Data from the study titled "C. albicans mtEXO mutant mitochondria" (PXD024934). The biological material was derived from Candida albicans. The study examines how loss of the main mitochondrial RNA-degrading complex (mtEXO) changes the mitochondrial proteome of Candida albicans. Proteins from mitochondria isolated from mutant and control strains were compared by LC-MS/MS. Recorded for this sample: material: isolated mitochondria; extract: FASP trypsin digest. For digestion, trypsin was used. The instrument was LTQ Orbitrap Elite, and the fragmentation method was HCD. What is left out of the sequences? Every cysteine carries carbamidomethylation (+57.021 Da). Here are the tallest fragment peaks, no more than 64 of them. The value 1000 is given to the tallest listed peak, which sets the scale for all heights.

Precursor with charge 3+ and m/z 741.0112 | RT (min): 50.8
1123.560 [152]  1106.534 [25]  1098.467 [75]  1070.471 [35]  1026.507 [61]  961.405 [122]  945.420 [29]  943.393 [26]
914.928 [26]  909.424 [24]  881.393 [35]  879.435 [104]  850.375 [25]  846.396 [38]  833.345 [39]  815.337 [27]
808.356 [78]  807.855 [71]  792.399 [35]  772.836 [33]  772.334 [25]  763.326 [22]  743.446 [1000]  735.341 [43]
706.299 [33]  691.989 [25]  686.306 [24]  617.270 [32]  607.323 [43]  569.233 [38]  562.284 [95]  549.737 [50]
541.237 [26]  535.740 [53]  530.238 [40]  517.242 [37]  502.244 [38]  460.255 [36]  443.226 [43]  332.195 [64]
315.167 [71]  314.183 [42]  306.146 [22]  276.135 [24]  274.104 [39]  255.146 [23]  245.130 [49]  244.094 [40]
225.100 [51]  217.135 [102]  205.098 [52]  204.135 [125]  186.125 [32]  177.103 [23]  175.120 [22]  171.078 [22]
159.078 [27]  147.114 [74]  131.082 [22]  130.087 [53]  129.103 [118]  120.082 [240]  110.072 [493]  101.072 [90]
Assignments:
147.11,y1 +K
204.14,y2 +G
332.20,y3 +Q
460.26,y4 +Q
607.32,y5 +F
792.40,y7 +NA
879.44,y8 +S
1026.51,y9 +F
1123.56,y10 +P
562.28,y10 2+
846.40,y15 2+
914.93,y16 2+ +H
691.99,y19 3+ +GTS
205.10,b2 +FG
306.15,b3 +T
530.24,b5 +SH
617.27,b6 +S
833.35,b8 +SE
961.41,b9 +Q
1098.47,b10 +H
549.74,b10 2+
772.33,b14 2+
807.86,b15 2+ +A
881.39,b16 2+ +F
945.42,b17 2+ +Q
129.10,y1-H2O
130.09,y1-NH3
186.13,y2-H2O
314.18,y3-H2O
315.17,y3-NH3
443.23,y4-NH3
1106.53,y10-NH3
815.34,b8-H2O
943.39,b9-H2O
763.33,b14-H2O 2+
177.10,a2
502.24,a5
1070.47,a10
735.34,prec-NH3 3+
131.08,internal GT-CO
159.08,internal GT
217.14,internal PF-CO
225.10,internal SH
245.13,internal PF
276.14,internal FQ
517.24,internal PFSNA
101.07,imm(Q)
110.07,imm(H)
120.08,imm(F)
772.84,b14 2+ isotope
808.36,b15 2+ isotope
Candidates, best first:
1) FGTSHSSEQHPFSNAFQQGK, 0.99
Modified residues: none | Mass error: +6.0 ppm | Share of listed intensity explained: 71% | Backbone bonds with an ion: 18 of 19 | From protein: Dihydroorotate dehydrogenase (quinone), mitochondrial (URA9, Q874I4) | Location: 200-219 | Order not shown by the fragments: S7-E8